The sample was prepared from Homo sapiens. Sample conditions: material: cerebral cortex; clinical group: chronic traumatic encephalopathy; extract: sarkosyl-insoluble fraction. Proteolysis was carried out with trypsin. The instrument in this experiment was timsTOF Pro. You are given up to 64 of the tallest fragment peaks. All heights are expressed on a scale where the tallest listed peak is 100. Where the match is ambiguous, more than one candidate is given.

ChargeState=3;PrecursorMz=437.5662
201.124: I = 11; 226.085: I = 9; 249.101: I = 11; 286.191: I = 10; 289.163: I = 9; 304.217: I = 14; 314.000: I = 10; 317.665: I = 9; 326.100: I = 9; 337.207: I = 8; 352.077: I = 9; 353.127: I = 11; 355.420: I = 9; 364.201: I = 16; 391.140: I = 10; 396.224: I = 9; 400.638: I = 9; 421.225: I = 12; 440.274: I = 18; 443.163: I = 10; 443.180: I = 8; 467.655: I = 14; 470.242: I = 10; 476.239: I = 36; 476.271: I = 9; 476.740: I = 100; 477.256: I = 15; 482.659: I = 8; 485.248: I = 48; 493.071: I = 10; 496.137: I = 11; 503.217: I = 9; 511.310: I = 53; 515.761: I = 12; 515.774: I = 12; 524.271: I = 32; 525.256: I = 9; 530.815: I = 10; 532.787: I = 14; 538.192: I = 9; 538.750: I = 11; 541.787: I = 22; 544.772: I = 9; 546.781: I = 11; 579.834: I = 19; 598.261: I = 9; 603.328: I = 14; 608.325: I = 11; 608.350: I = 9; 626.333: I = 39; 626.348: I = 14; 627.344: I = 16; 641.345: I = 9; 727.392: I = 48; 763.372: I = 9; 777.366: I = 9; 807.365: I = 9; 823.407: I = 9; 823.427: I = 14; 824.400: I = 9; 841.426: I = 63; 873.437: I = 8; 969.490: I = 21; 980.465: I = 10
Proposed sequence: DLLQNTDAHKR
Estimated confidence: 0.99
Modifications: none
Molecular formula: C54H91N19O19
Cleavages seen: 7 of 10
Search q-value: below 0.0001
Source protein: Nesprin-1 (SYNE1, Q8NF91)
Peak identities:
a2	201.12
y2-17	286.19
y6^2	364.20
y7^2	421.23
y3	440.27
y8-18^2	476.24
y8-17^2	476.74
y8^2	485.25
y4	511.31
y9-18^2	532.79
y9^2	541.79
y5-18	608.33
y5	626.33
y6	727.39
y7-18	823.41
y7-17	824.40
y7	841.43
y8	969.49